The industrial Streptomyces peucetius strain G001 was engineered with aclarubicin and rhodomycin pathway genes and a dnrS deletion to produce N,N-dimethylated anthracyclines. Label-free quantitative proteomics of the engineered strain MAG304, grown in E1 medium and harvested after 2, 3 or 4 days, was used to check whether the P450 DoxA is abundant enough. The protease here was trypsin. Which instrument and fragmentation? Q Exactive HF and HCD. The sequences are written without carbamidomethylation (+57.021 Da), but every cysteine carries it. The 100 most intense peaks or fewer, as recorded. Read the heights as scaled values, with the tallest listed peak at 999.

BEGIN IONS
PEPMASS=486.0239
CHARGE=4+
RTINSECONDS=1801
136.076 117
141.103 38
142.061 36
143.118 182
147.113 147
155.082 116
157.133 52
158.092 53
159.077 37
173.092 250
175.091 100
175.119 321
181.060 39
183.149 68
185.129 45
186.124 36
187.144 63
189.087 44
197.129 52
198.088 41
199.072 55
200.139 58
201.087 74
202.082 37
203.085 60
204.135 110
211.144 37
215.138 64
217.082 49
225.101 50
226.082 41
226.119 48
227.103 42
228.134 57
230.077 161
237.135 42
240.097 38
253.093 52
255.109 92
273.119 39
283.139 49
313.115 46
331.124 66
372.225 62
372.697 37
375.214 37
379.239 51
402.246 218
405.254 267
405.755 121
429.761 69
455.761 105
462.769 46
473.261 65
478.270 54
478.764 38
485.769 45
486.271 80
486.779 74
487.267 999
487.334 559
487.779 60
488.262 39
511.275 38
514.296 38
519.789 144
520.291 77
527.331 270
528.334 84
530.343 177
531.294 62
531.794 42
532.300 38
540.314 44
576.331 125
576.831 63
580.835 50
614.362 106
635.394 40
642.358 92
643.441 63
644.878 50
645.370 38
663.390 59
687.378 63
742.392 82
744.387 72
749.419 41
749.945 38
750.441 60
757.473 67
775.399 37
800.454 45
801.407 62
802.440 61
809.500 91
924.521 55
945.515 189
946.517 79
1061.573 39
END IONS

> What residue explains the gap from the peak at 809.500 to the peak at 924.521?
Peak-to-peak difference 115.021; matches asparagine (N) with deamidation, residue mass 115.027.

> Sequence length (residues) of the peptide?
Residue count: 18.

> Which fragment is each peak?
y1 at 147.113 | y4 at 372.225 | y6 at 540.314 | y8 at 809.500 | y8^2 at 405.254 | y9 at 924.521 | y9^2 at 462.769 | y10 at 1061.573 | y10^2 at 531.294 | y11^2 at 580.835 | y12^2 at 644.878 | y14^2 at 749.945 | b2 at 201.087 | y2-18 at 200.139 | a2 at 173.092 | y8^2 isotope at 405.755 | y10^2 isotope at 531.794 | y10^2 2nd isotope at 532.300 | y14^2 isotope at 750.441

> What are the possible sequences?
AEQNPLKVHN[Deamidated]LRPAPGAK 0.99

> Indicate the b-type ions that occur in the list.
b2.

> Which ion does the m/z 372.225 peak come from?
At m/z 372.225 the ion is y4, which denotes the last 4 residues (PGAK), charge 1+.

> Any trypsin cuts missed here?
Count: 1. Location: after K7.